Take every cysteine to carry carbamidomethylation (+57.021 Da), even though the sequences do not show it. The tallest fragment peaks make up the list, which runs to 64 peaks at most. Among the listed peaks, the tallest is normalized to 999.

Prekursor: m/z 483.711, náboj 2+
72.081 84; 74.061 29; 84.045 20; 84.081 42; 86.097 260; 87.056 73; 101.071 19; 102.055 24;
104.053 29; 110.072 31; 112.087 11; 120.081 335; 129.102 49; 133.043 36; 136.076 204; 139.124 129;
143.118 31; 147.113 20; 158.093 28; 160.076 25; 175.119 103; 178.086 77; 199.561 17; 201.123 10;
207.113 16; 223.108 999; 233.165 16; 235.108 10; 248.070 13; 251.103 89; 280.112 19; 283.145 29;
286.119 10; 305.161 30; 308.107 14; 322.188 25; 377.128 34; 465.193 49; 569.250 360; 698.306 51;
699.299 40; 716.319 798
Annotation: 175.119 y1 +R, 322.188 y2 +F, 569.250 y4 +SC, 716.319 y5 +F, 251.103 b2 +SY, 158.093 y1-17, 305.161 y2-17, 465.193 y3-17, 698.306 y5-18, 699.299 y5-17, 223.108 a2, 207.113 int(FS-28), 235.108 int(FS), 248.070 int(SC), 280.112 int(CF-28), 308.107 int(CF), 112.087 R-17 immonium, 120.081 F immonium, 133.043 C(cam) immonium, 136.076 Y immonium
Best candidate: SYFSCFR
Reliability: highly likely, 95%
Competing matches: none
Mods: only the fixed ones
Formula: C44H59N11O12S
Intensity explained: 75%
Backbone bonds with an ion: 4 of 6

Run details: The sample originates from Schistosoma mansoni. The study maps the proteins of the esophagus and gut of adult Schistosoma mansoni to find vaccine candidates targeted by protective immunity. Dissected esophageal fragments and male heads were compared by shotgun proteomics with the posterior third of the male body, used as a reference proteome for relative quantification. Recorded for this sample: material: esophageal fragment; time: adult, 45 days after mouse infection. The protease here was trypsin.